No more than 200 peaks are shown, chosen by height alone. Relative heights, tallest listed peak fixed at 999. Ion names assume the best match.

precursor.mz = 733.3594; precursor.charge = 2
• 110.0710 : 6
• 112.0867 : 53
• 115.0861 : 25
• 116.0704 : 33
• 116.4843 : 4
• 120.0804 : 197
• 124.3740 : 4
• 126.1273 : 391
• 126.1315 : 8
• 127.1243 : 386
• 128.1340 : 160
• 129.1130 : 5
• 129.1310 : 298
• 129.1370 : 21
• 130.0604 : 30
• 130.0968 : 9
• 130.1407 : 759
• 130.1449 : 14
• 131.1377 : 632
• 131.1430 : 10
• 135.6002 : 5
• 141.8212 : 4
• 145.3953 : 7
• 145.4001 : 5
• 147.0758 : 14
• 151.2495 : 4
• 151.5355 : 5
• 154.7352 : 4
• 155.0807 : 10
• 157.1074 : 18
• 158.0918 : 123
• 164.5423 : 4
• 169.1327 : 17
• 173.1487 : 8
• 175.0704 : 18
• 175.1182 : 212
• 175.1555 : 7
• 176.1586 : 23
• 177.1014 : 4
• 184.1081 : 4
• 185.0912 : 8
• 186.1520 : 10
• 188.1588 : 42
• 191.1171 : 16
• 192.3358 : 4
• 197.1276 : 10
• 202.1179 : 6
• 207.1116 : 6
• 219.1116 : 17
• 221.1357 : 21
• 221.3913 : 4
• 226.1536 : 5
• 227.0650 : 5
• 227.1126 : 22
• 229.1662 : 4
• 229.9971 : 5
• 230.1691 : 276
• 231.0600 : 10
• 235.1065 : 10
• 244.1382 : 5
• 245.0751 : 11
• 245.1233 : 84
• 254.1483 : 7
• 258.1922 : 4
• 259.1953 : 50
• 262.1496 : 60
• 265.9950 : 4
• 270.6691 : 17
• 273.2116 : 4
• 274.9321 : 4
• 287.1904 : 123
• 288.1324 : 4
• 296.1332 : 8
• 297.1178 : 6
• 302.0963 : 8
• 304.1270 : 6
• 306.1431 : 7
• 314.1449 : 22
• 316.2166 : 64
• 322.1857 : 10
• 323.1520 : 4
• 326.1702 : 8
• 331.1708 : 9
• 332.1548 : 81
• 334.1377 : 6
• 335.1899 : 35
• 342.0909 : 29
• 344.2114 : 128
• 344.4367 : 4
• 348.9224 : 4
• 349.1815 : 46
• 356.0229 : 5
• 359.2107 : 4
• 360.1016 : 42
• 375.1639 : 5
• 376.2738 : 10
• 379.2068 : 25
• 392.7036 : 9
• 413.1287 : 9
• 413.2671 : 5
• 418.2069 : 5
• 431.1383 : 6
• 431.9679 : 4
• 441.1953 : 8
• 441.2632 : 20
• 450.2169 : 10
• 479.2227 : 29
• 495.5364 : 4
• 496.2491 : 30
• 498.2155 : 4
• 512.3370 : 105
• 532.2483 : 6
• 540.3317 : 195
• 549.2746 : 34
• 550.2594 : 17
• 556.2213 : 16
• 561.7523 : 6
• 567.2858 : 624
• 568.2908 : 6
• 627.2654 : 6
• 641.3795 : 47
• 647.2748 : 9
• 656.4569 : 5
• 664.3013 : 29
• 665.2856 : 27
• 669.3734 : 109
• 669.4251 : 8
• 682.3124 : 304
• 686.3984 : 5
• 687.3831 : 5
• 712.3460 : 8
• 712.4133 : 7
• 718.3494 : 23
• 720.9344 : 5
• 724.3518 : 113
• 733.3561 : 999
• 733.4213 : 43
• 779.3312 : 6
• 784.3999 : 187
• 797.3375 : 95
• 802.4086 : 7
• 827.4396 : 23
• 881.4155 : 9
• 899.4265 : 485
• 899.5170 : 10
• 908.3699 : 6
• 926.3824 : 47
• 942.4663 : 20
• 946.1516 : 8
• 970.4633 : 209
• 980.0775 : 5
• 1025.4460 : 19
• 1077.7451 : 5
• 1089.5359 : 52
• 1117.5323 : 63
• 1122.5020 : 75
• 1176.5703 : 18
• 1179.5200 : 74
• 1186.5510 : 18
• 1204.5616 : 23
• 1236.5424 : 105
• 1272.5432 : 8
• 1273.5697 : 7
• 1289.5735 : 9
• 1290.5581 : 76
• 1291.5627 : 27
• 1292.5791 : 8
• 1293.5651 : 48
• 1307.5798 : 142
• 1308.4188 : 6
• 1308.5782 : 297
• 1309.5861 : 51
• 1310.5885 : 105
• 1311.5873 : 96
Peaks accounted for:
y1	175.1182
y2	262.1496
y3	349.1815
y4	496.2491
y5	567.2858
y6	682.3124
y7	797.3375
y8	926.3824
y9	1025.4460
y10	1122.5020
y10²⁺	561.7523
y11	1179.5200
b1	287.1904
b2	344.2114
b3	441.2632
b4	540.3317
b5	669.3734
b6	784.3999
b7	899.4265
b8	970.4633
b9	1117.5323
b10	1204.5616
y1-H2O	157.1074
y1-NH3	158.0918
y2-H2O	244.1382
y2-NH3	245.1233
y3-H2O	331.1708
y3-NH3	332.1548
y4-NH3	479.2227
y5-H2O	549.2746
y5-NH3	550.2594
y6-H2O	664.3013
y6-NH3	665.2856
y7-H2O	779.3312
y8-H2O	908.3699
b7-H2O	881.4155
b10-H2O	1186.5510
a1	259.1953
a2	316.2166
a3	413.2671
a4	512.3370
a5	641.3795
a8	942.4663
a9	1089.5359
a10	1176.5703
prec-H2O²⁺	724.3518
prec²⁺	733.3561
SS-CO internal	147.0758
GP internal	155.0807
PV-CO internal	169.1327
SS internal	175.0704
AF-CO internal	191.1171
PV internal	197.1276
FS-CO internal	207.1116
AF internal	219.1116
ED-H2O internal	227.0650
DD internal	231.0600
FS internal	235.1065
ED internal	245.0751
GPV internal	254.1483
AFS-H2O internal	288.1324
DDA internal	302.0963
AFS internal	306.1431
PVE internal	326.1702
DAF internal	334.1377
EDD-H2O internal	342.0909
EDD internal	360.1016
EDDA internal	431.1383
PVED internal	441.1953
PVEDD internal	556.2213
imm. R-NH3	112.0867
imm. F	120.0804
imm. R	129.1130
intact tag	230.1691
reporter	126.1273
reporter	126.1315
reporter	127.1243
reporter	128.1340
reporter	129.1310
reporter	129.1370
reporter	130.1407
reporter	130.1449
reporter	131.1377
reporter	131.1430
y5 M+1	568.2908
Call: [TMT6plex]-GGPVEDDAFSSR
ID confidence: high
Modified residues: a TMT 6/10/11-plex tag on the N-terminus
Molecular formula: C59[13C]4H97N16[15N]O23
Calculated monoisotopic mass: 1464.7048 Da
Intensity explained: 83%
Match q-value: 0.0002
Protein match: ABC transporter domain-containing protein (CHLRE_11g467781v5, A0A2K3D802)
Observed mass: 1464.704 Da
Stretches of unproven order: none

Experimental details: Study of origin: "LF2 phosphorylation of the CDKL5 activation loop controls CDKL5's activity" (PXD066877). The origin of the sample is Chlamydomonas reinhardtii. Conditions of this sample: method: TMT 6-plex, Q Exactive Plus. Proteolysis: trypsin. Fragmentation type: HCD.